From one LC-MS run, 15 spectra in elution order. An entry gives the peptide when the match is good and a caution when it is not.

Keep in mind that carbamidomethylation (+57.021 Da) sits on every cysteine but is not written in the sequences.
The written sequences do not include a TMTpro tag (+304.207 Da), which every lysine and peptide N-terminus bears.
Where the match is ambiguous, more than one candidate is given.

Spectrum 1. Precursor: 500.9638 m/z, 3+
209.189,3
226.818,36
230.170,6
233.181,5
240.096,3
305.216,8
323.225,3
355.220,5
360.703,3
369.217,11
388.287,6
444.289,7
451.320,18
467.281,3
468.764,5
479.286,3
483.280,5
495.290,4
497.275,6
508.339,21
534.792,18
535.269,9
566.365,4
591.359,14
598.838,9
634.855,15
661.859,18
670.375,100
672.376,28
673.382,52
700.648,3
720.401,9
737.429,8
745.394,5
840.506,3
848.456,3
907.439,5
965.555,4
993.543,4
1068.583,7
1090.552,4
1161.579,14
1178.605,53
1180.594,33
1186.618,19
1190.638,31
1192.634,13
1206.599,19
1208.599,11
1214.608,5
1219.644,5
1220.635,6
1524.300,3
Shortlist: {"RFEQQGK": "moderate, 75%"}
Peaks accounted for: 305.216 = whole tag, 360.703 = b_3-NH3++, 369.217 = b_3++, 451.320 = y_1, 495.290 = p-NH3+++, 497.275 = b_5++, 508.339 = y_2, 591.359 = b_2-NH3, 720.401 = b_3-NH3, 737.429 = b_3, 848.456 = b_4-NH3, 993.543 = b_5

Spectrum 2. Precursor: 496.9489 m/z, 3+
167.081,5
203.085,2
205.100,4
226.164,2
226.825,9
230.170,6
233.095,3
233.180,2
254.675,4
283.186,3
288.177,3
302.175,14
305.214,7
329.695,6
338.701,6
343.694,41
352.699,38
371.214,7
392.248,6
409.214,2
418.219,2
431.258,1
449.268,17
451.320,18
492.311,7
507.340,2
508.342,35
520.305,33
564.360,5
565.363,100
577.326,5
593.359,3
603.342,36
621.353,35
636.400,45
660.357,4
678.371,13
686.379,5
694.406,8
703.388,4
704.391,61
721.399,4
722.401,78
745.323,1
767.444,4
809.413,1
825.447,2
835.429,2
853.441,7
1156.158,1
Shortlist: {"SGATTMAGGK": "very high, 99%"}
Peaks accounted for: 203.085 = internal MA, 205.100 = internal TM-CO, 226.164 = y_1++, 233.095 = internal TM, 254.675 = y_2++, 283.186 = y_3++, 305.214 = whole tag, 392.248 = b_1, 431.258 = b_2-H2O, 449.268 = b_2, 451.320 = y_1, 492.311 = a_3, 508.342 = y_2, 520.305 = b_3, 565.363 = y_3, 593.359 = a_4, 603.342 = b_4-H2O, 621.353 = b_4, 636.400 = y_4, 694.406 = a_5, 704.391 = b_5-H2O, 722.401 = b_5, 767.444 = y_5, 825.447 = a_6, 835.429 = b_6-H2O, 853.441 = b_6

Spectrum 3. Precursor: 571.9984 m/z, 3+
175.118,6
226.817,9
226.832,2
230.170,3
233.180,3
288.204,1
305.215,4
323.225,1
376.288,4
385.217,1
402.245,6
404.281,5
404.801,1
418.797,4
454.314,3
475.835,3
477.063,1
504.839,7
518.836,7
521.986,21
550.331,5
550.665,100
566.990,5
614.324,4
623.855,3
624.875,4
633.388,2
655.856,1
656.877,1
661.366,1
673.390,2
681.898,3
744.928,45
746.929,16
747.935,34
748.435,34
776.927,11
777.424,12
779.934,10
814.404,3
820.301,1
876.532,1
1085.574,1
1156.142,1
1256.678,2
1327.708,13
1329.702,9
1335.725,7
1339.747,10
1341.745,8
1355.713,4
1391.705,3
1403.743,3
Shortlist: {"VKAEM[+15.9949]ENLR": "high, 90%"}
Peaks accounted for: 175.118 = y_1, 288.204 = y_2, 305.215 = whole tag, 376.288 = a_1, 385.217 = y_3-NH3, 402.245 = y_3, 404.281 = b_1, 418.797 = b_2++, 454.314 = b_3++, 518.836 = b_4++, 550.665 = p-CH4SO+++, 614.324 = y_5-CH4SO, 623.855 = y_8-CH4SO++, 655.856 = y_8++, 656.877 = b_6++, 814.404 = y_7-CH4SO

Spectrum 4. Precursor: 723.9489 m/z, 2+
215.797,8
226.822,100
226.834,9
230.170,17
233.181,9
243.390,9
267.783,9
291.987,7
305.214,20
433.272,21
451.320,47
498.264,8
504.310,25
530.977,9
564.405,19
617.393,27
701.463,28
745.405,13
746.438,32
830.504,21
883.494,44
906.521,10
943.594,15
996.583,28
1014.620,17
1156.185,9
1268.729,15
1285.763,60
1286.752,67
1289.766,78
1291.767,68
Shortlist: {"QAIEHIK": "very high, 99%"}
Peaks accounted for: 305.214 = whole tag, 433.272 = b_1, 451.320 = y_1, 504.310 = b_2, 564.405 = y_2, 617.393 = b_3, 701.463 = y_3, 746.438 = b_4, 830.504 = y_4, 883.494 = b_5, 943.594 = y_5, 996.583 = b_6, 1014.620 = y_6

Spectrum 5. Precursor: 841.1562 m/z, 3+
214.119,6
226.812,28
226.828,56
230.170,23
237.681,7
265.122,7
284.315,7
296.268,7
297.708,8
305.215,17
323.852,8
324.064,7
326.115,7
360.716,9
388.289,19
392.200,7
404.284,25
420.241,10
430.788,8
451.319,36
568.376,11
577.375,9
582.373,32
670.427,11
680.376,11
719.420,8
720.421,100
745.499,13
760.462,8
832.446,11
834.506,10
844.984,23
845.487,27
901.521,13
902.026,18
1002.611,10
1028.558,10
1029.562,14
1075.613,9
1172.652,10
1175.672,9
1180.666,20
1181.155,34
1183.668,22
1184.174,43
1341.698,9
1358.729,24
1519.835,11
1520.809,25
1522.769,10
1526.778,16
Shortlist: {"VAQGAKPGEGGQLPGDK": "high, 90%"}
Peaks accounted for: 305.215 = whole tag, 360.716 = y_4++, 404.284 = b_1, 451.319 = y_1, 582.373 = b_6++, 720.421 = y_4, 844.984 = b_12++, 845.487 = b_12++ 13C, 901.521 = b_13++, 902.026 = b_13++ 13C, 1075.613 = y_8, 1341.698 = y_11-NH3, 1358.729 = y_11

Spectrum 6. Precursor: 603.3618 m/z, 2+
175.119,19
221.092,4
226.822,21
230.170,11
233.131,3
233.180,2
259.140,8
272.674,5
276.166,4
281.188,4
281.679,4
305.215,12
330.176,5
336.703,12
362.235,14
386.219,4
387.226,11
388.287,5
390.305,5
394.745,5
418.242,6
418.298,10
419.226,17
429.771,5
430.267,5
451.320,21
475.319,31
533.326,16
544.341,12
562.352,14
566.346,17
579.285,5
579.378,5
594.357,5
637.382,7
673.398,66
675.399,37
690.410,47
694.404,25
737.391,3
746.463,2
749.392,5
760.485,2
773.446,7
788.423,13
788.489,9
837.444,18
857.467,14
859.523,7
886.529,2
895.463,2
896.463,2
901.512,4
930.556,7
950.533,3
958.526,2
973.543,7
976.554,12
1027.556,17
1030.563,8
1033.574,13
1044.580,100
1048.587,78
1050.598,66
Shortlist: {"IDAAIAATR": "very high, 99%"}
Peaks accounted for: 175.119 = y_1, 259.140 = y_2-NH3, 276.166 = y_2, 305.215 = whole tag, 330.176 = y_3-NH3, 390.305 = a_1, 418.242 = y_4, 418.298 = b_1, 533.326 = b_2, 594.357 = p-H2O++, 673.398 = y_7, 675.399 = b_4, 760.485 = a_5, 788.423 = y_8, 788.489 = b_5, 859.523 = b_6, 930.556 = b_7
Looks chimeric with: GISQM[+15.9949]IYGADK, 3+, precursor 603.00. Ions: 451.320 = y_1, 475.319 = b_2, 562.352 = b_3, 566.346 = y_2, 637.382 = y_3, 690.410 = b_4, 694.404 = y_4, 837.444 = b_5, 857.467 = y_5, 950.533 = b_6

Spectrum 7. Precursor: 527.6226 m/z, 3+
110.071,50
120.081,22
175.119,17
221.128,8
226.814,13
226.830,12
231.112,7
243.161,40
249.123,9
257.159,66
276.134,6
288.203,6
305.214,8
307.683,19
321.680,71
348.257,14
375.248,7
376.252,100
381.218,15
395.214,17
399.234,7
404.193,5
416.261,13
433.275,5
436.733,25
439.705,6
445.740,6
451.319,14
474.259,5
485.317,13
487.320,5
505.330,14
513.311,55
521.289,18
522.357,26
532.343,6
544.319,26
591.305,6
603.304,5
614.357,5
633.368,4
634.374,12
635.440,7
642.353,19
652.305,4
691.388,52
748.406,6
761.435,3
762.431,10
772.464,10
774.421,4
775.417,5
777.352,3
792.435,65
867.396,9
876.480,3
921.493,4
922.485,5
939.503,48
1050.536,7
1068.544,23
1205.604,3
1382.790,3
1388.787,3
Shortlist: {"AHEFTFQQLR": "very high, 99%"}
Peaks accounted for: 110.071 = immonium H, 120.081 = immonium F, 175.119 = y_1, 221.128 = internal FT-CO, 231.112 = internal FT-H2O, 249.123 = internal FT, 257.159 = b_2++, 276.134 = internal FQ, 288.203 = y_2, 305.214 = whole tag, 321.680 = b_3++, 348.257 = a_1, 376.252 = b_1, 395.214 = b_4++, 399.234 = y_3-NH3, 404.193 = internal FQQ, 416.261 = y_3, 436.733 = b_5-H2O++, 445.740 = b_5++, 485.317 = a_2, 513.311 = b_2, 544.319 = y_4, 603.304 = y_9++, 614.357 = a_3, 642.353 = b_3, 691.388 = y_5, 774.421 = y_6-H2O, 792.435 = y_6, 921.493 = y_7-H2O, 922.485 = y_7-NH3, 939.503 = y_7, 1050.536 = y_8-H2O, 1068.544 = y_8, 1205.604 = y_9

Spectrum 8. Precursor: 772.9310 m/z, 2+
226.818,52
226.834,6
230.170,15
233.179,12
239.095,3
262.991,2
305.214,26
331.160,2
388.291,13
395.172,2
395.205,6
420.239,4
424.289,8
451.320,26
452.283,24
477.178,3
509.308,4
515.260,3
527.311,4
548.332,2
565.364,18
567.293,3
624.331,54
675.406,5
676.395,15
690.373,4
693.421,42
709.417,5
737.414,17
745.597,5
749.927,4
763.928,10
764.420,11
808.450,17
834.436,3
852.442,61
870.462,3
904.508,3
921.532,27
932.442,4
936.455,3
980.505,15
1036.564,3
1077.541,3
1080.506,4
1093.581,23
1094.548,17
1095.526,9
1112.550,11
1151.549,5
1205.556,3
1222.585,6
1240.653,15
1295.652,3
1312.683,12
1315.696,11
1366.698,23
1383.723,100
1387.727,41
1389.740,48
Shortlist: {"FGDLDQNK": "very high, 99%"}
Peaks accounted for: 305.214 = whole tag, 424.289 = a_1, 451.320 = y_1, 452.283 = b_1, 509.308 = b_2, 548.332 = y_2-NH3, 565.364 = y_2, 624.331 = b_3, 675.406 = y_3-H2O, 676.395 = y_3-NH3, 693.421 = y_3, 709.417 = a_4, 737.414 = b_4, 763.928 = p-H2O++, 764.420 = p-NH3++, 808.450 = y_4, 834.436 = b_5-H2O, 852.442 = b_5, 904.508 = y_5-NH3, 921.532 = y_5, 980.505 = b_6, 1036.564 = y_6, 1093.581 = y_7, 1094.548 = b_7

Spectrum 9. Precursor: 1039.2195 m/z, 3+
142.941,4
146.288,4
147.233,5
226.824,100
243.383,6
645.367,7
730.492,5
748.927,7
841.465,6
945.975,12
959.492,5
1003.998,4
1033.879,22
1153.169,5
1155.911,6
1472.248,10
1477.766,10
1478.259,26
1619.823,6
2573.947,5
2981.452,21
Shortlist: {"LMKEDRDANYIAQNAEGVTVNR": "low, 60%"}
Peaks accounted for: 645.367 = y_6, 748.927 = b_7++, 841.465 = b_9++, 945.975 = y_17++, 959.492 = y_9, 1619.823 = y_15

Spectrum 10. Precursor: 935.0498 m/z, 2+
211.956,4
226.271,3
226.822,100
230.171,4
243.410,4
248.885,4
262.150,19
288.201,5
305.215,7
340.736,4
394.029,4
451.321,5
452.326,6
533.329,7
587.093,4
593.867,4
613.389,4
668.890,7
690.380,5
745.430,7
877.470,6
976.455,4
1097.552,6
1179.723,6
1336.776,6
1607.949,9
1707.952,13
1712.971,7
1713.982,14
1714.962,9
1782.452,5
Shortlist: {"LDVKDIVTDSR": "high, 90%"}
Peaks accounted for: 262.150 = y_2, 305.215 = whole tag, 533.329 = b_2, 668.890 = y_9++, 690.380 = y_6, 1179.723 = b_5, 1336.776 = y_9, 1607.949 = b_9

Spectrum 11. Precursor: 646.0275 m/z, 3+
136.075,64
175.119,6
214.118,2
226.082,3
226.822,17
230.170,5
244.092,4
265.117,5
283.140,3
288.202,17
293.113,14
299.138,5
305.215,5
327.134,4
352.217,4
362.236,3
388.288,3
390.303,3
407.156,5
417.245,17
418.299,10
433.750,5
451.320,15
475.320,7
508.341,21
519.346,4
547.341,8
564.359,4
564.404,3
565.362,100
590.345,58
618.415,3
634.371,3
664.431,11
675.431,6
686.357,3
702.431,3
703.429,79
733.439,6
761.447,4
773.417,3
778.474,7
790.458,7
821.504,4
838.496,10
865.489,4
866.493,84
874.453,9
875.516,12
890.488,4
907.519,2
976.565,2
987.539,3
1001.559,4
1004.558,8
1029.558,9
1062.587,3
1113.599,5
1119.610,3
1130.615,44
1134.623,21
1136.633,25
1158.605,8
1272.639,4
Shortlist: {"GIDIYYENVGGK": "very high, 99%"}
Peaks accounted for: 136.075 = immonium Y, 214.118 = internal NV, 226.082 = internal EN-H2O, 244.092 = internal EN, 265.117 = internal YE-CO, 293.113 = internal YE, 299.138 = internal YY-CO, 305.215 = whole tag, 327.134 = internal YY, 362.236 = b_1, 407.156 = internal YEN, 451.320 = y_1, 475.320 = b_2, 508.341 = y_2, 565.362 = y_3, 590.345 = b_3, 664.431 = y_4, 675.431 = a_4, 703.429 = b_4, 761.447 = y_5-NH3, 778.474 = y_5, 838.496 = a_5, 866.493 = b_5, 890.488 = y_6-NH3, 907.519 = y_6, 1001.559 = a_6, 1029.558 = b_6, 1158.605 = b_7, 1272.639 = b_8
Looks chimeric with: LTALGDELR, 2+, precursor 646.38. Ions: 175.119 = y_1, 288.202 = y_2, 417.245 = y_3, 519.346 = b_2, 773.417 = y_7, 875.516 = b_6, 1004.558 = b_7

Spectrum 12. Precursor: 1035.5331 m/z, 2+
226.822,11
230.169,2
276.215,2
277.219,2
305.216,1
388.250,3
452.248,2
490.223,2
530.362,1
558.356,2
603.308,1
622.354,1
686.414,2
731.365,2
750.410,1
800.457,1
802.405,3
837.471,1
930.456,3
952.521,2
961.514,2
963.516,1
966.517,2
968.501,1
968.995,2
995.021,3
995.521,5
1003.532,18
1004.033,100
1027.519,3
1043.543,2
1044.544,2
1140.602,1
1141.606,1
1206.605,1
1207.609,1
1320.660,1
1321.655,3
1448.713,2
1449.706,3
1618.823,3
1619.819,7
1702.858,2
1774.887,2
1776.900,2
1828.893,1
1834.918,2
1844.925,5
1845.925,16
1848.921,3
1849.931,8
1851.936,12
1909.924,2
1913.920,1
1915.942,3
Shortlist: {"M[+15.9949]GLQNYLQAQIREEG": "high, 90%"}
Peaks accounted for: 305.216 = whole tag, 452.248 = b_1, 490.223 = y_4, 558.356 = b_3-CH4SO, 603.308 = y_5, 622.354 = b_3, 686.414 = b_4-CH4SO, 731.365 = y_6, 750.410 = b_4, 800.457 = b_5-CH4SO, 802.405 = y_7, 930.456 = y_8, 963.516 = b_6-CH4SO, 1003.532 = p-CH4SO++, 1027.519 = b_6, 1043.543 = y_9, 1044.544 = y_9 13C, 1140.602 = b_7, 1141.606 = b_7 13C, 1206.605 = y_10, 1207.609 = y_10 13C, 1320.660 = y_11, 1448.713 = y_12, 1449.706 = y_12 13C, 1618.823 = y_14

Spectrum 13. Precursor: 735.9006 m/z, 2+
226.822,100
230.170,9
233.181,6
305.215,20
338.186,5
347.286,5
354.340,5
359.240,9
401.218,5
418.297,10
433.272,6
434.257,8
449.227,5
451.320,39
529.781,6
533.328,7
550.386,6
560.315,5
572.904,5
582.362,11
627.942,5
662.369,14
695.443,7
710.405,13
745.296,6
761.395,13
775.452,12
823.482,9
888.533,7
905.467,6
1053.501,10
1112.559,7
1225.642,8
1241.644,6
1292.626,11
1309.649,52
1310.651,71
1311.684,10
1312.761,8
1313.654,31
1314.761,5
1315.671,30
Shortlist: {"LYELCEIAR": "high, 90%"}
Peaks accounted for: 305.215 = whole tag, 359.240 = y_3, 418.297 = b_1, 710.405 = b_3, 761.395 = y_6, 823.482 = b_4, 1053.501 = y_8, 1112.559 = b_6, 1225.642 = b_7
Looks chimeric with: EVELLMK, 2+, precursor 735.45. Ions: 451.320 = y_1, 533.328 = b_2, 582.362 = y_2, 662.369 = b_3, 695.443 = y_3, 775.452 = b_4, 888.533 = b_5

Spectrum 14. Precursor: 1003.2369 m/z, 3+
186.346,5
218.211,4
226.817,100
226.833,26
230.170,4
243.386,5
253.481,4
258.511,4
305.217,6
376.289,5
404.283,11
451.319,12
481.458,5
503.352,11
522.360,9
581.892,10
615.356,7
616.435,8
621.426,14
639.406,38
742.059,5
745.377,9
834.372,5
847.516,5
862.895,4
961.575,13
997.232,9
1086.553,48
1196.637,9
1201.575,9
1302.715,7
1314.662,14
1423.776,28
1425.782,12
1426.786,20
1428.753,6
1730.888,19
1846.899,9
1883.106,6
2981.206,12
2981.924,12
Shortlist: {"VVINKDTTTIIDGVGEEAAIQGR": "high, 90%"}
Peaks accounted for: 376.289 = a_1, 404.283 = b_1, 503.352 = b_2, 581.892 = b_5++, 615.356 = y_6, 616.435 = b_3, 639.406 = b_6++, 847.516 = b_10++, 961.575 = b_12++, 997.232 = p-H2O+++, 1086.553 = y_11, 1196.637 = y_20++, 1201.575 = y_12, 1302.715 = y_22++, 1314.662 = y_13, 1730.888 = y_17

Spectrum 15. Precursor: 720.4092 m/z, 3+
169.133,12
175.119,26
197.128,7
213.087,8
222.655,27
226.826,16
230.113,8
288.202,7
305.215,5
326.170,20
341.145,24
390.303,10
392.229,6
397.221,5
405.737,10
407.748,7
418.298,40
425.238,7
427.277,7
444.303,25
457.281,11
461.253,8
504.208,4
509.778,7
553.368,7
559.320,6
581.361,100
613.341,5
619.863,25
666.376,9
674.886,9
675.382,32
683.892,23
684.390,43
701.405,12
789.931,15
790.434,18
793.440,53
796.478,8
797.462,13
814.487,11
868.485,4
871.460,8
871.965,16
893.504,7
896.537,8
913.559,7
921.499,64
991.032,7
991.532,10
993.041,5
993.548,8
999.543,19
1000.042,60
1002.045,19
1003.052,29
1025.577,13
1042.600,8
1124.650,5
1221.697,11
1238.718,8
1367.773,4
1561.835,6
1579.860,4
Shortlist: {"LYPDQPVEVLAADLRR": "very high, 99%"}
Peaks accounted for: 169.133 = internal PV-CO, 175.119 = y_1, 197.128 = internal PV, 213.087 = internal PD, 222.655 = y_3++, 305.215 = whole tag, 326.170 = internal PVE, 341.145 = internal PDQ, 390.303 = a_1, 407.748 = y_7++, 418.298 = b_1, 425.238 = internal PVEV, 427.277 = y_3-NH3, 444.303 = y_3, 457.281 = y_8++, 504.208 = internal YPDQ, 553.368 = a_2, 581.361 = b_2, 613.341 = y_5-NH3, 619.863 = y_11++, 674.886 = y_12-H2O++, 675.382 = y_12-NH3++, 683.892 = y_12++, 701.405 = y_6, 789.931 = y_14++, 790.434 = y_14++ 13C, 793.440 = b_4, 796.478 = y_7-H2O, 797.462 = y_7-NH3, 814.487 = y_7, 871.460 = y_15++, 871.965 = y_15++ 13C, 893.504 = a_5, 896.537 = y_8-NH3, 913.559 = y_8, 921.499 = b_5, 1025.577 = y_9-NH3, 1042.600 = y_9, 1124.650 = y_10-NH3, 1221.697 = y_11-NH3, 1238.718 = y_11, 1561.835 = y_14-NH3

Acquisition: The digestion used trypsin. Measured on Orbitrap Fusion Lumos.